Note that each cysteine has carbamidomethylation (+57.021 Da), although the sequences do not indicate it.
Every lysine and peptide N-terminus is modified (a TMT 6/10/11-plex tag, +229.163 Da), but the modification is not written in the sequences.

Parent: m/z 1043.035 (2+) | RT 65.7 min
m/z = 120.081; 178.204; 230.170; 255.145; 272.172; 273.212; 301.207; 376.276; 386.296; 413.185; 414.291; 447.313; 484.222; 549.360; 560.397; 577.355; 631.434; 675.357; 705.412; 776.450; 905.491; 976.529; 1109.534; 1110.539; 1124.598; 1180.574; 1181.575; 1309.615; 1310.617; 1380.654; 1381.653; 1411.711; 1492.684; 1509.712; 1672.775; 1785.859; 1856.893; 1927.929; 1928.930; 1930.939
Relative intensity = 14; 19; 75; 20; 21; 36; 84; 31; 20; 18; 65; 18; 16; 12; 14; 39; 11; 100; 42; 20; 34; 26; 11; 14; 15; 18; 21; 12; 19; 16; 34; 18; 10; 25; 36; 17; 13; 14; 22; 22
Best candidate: ALYQAEAFTADFQQPR [very high]
Elemental formula: C92[13C]4H142N23[15N]O28 | Calculated monoisotopic mass: 2084.0530 Da | Bond coverage: 9 of 15 | Protein match: Serine (or cysteine) peptidase inhibitor, clade A, member 3N (Serpina3n, G3X8T9) | Residues the ladder does not order: F8-D11, F12-Q14, P15-R16
Ion assignments: y2 +PR (272.172); y5 +FQQ (675.357); y9 (1109.534); y10 +A (1180.574); y11 +E (1309.615); y12 +A (1380.654); b1 +A (301.207); b2 +L (414.291); b3 +Y (577.355); b4 +Q (705.412); b5 +A (776.450); b6 +E (905.491); b7 +A (976.529); y2-NH3 (255.145); a1 (273.212); a2 (386.296); a3 (549.360); immonium F (120.081); cleaved tag (230.170); y9 isotope (1110.539); y10 isotope (1181.575)

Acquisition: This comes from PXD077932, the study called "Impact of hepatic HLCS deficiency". Source species: Mus musculus. Sample conditions: run type: fraction series; material: liver; genotype: Hlcs floxed; time: 24 h fasted; tmt mix: eGFP-injected control and iCre-injected Hlcs liver knockout; fraction: 3. Protein digestion was performed with trypsin. Instrument: Orbitrap Fusion Lumos, HCD.